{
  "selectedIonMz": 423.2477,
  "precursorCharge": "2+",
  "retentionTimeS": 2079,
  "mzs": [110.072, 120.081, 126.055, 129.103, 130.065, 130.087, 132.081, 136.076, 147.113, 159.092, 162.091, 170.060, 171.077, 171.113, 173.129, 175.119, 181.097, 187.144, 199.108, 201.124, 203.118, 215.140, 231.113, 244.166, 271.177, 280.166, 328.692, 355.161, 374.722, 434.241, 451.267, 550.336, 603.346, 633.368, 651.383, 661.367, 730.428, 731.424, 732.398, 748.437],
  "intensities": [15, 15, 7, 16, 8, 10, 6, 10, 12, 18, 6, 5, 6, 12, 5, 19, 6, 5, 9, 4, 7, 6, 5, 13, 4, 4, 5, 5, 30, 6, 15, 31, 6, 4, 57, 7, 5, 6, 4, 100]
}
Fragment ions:
* 175.119 = y1 +R
* 451.267 = y3 +YL
* 550.336 = y4 +V
* 651.383 = y5 +T
* 748.437 = y6 +P
* 374.722 = y6++
* 271.177 = y2-NH3
* 434.241 = y3-NH3
* 633.368 = y5-H2O
* 730.428 = y6-H2O
* 171.113 = int PT-CO
* 173.129 = int TV-CO
* 181.097 = int PT-H2O
* 199.108 = int PT
* 201.124 = int TV
* 136.076 = Y immonium
Leading candidate: PPTVYLR (secure, 99%)
PTMs: none; Molecular formula: C40H64N10O10; Source protein: Probable cysteine--tRNA ligase, mitochondrial (CARS2, Q9HA77); Residues: 158-164; Observed mass: 844.481 Da; Peptide ends: one end was not made by the enzyme; Order not shown by the fragments: Y5-L6

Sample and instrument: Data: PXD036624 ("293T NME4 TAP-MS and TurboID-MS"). The sample derives from Homo sapiens. Sample conditions: strain: HEK293T; material: cells; treatment: bait: NME4. The digest was prepared with trypsin. Note that the data were acquired on Q Exactive HF with HCD fragmentation.